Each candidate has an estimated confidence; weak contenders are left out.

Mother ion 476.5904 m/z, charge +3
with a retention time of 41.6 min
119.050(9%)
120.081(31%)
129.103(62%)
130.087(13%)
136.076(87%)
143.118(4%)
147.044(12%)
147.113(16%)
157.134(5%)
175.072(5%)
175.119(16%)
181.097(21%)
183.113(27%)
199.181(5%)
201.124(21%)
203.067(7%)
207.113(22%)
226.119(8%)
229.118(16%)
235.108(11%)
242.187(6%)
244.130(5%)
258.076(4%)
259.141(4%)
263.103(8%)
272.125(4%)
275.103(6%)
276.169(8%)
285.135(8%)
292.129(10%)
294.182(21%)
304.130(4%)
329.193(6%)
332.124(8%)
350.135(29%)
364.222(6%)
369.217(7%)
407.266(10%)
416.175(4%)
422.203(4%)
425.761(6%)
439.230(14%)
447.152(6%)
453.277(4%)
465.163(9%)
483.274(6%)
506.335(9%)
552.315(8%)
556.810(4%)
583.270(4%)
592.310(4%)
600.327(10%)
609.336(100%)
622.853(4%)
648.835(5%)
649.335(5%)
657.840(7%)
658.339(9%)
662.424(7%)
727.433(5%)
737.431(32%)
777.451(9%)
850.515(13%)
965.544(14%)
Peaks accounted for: y1 +R = 175.119, y2 +T = 276.169, y3 +Y = 439.230, y4 +I = 552.315, y5 +G = 609.336, y6 +K = 737.431, y6++ = 369.217, y7 +L = 850.515, y7++ = 425.761, y8 +D = 965.544, y8++ = 483.274, y9++ +F = 556.810, y10++ +S = 600.327, y11++ +D = 657.840, b2 +LD = 229.118, y2-NH3 = 259.141, y3-NH3 = 422.203, y5-NH3 = 592.310, y11-H2O++ = 648.835, a2 = 201.124, int DS-CO = 175.072, int DS = 203.067, int SF-CO = 207.113, int SF = 235.108, int LK = 242.187, int FD = 263.103, int DSF-H2O = 332.124, int DSF = 350.135, int DSFD = 465.163, imm. F = 120.081, imm. Y = 136.076, y11-H2O++ M+1 = 649.335, y11++ M+1 = 658.339
ID: LDSFDLKGIYTR (very strong)
Mods: none | Calculated mass: 1426.7456 Da | Precursor mass error: +2.6 ppm | Explained intensity: 63% | Bond coverage: 11 of 11 | Protein match: Carbohydrate sulfotransferase 9 (CHST9, Q7L1S5) | Residues the ladder does not order: none

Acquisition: The sample was obtained from Homo sapiens. For digestion, trypsin was used. Spectra were acquired by HCD fragmentation.